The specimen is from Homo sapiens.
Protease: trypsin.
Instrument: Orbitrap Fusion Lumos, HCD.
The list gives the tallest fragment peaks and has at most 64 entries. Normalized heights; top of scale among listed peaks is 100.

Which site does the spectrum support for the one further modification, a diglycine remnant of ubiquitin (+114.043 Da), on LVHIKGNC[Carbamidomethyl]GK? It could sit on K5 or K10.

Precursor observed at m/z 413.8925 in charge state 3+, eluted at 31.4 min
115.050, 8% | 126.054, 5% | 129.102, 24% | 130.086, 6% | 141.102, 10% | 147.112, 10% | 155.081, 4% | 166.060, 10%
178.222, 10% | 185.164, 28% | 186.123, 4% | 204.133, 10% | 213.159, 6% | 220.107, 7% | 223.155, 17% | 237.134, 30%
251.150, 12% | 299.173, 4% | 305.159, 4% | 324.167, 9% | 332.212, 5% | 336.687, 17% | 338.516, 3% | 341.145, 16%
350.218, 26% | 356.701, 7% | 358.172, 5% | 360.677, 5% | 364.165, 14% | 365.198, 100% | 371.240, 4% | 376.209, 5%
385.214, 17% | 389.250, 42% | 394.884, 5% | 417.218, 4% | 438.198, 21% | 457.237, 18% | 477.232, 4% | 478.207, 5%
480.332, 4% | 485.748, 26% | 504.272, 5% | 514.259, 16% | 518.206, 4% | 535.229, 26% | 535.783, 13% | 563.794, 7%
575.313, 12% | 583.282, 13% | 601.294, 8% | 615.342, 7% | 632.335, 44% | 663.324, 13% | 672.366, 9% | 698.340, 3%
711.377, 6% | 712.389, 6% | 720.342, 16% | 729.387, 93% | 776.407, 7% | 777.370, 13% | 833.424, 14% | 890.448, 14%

The residue carrying it is K5: LVHIK[GG]GNC[Carbamidomethyl]GK. A modification at K5 accounts for y2 at 204.133, y3 at 364.165 and y5 at 535.229, whereas one at K10 does not.

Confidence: almost certain
Fragment ions: 129.102 y1-H2O, 130.086 y1-NH3, 147.112 y1, 185.164 a2, 186.123 y2-H2O, 204.133 y2, 213.159 b2, 332.212 b3-H2O, 350.218 b3, 364.165 y3, 478.207 y4, 514.259 y8^2+, 518.206 y5-NH3, 535.229 y5, 563.794 y9^2+, 777.370 y6, 890.448 y7